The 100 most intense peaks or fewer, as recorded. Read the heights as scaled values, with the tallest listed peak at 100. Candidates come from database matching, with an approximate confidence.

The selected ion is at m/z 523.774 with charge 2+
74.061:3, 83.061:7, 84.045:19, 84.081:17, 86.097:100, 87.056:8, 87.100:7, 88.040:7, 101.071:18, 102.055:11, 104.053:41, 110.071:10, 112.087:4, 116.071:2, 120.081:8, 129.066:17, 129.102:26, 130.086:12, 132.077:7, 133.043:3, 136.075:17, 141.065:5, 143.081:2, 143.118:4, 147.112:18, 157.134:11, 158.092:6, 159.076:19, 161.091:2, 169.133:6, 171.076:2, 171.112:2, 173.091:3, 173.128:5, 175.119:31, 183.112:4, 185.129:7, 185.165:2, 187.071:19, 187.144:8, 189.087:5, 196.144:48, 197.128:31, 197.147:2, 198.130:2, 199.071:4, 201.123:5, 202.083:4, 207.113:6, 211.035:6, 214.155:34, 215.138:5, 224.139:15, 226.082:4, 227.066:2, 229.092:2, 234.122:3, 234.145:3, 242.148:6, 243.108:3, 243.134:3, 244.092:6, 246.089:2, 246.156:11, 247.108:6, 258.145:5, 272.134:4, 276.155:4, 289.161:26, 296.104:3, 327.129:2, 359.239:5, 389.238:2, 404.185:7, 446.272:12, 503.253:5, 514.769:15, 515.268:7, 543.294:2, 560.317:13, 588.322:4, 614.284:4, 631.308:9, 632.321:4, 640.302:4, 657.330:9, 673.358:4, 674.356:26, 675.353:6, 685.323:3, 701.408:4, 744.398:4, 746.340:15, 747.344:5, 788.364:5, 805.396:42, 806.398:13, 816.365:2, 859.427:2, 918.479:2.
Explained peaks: 84.045 = Q-NH3 immonium | 86.097 = L/I immonium | 87.056 = N immonium | 87.100 = L/I immonium iso1 | 101.071 = a1 | 104.053 = M immonium | 112.087 = R-NH3 immonium | 157.134 = int IA-CO | 158.092 = y1-NH3 | 173.128 = int SI-CO | 175.119 = y1 | 183.112 = int SI-H2O | 185.129 = int IA | 201.123 = int SI | 202.083 = int NS | 214.155 = a2 | 224.139 = b2-H2O | 229.092 = int NN | 242.148 = b2 | 246.089 = int MN | 246.156 = y2 | 359.239 = y3 | 446.272 = y4 | 514.769 = precursor-H2O 2+ | 515.268 = precursor-H2O 2+ iso1 | 560.317 = y5 | 657.330 = y6-NH3 | 674.356 = y6 | 788.364 = y7-NH3 | 805.396 = y7 | 806.398 = y7 iso1 | 918.479 = y8
Plausible peptides:
- QIMNNSIAR (prob. 99%)
Molecular formula: C42H75N15O14S; Theoretical neutral mass: 1045.5339 Da; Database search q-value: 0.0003

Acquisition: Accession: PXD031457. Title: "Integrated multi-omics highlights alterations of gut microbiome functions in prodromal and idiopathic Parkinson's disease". Conditions of this sample: organism: human gut metagenome; material: feces. The protease here was trypsin. Acquisition was done on Q Exactive HF.